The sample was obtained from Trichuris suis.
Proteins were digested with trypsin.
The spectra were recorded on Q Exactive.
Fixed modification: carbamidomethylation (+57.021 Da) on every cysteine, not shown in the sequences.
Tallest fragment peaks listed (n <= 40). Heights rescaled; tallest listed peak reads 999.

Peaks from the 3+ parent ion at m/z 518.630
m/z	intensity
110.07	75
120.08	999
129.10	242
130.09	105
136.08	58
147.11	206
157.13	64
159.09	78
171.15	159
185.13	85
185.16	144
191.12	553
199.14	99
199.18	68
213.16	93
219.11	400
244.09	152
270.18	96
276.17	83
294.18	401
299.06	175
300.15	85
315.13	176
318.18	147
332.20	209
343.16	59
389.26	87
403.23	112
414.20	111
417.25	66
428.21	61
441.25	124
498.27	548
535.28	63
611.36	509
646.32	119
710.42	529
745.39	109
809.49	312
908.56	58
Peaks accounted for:
147.11 y_1 +K
294.18 y_2 +F
441.25 y_3 +F
498.27 y_4 +G
611.36 y_5 +I
710.42 y_6 +V
809.49 y_7 +V
908.56 y_8 +V
219.11 b_2 +AF
332.20 b_3 +I
403.23 b_4 +A
646.32 b_6 +DQ
745.39 b_7 +V
129.10 y_1-H2O
130.09 y_1-NH3
276.17 y_2-H2O
191.12 a_2
157.13 int IA-CO
171.15 int VV-CO
185.13 int IA
185.16 int VI-CO
199.14 int VV
213.16 int VI
244.09 int DQ
270.18 int VIG
300.15 int IAD
315.13 int ADQ
318.18 int IGF
343.16 int DQV
414.20 int ADQV
417.25 int VIGF
428.21 int IADQ
120.08 Imm-F
Putative IDs:
  AFIADQVVVIGFFK	99%
Modifications: none; Chemical formula: C77H116N16O18; Calculated mass: 1552.8654 Da; Backbone bonds with an ion: 11 of 13; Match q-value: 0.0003; Neutral mass: 1552.868 Da; Stretches of unproven order: A1-F2, D5-Q6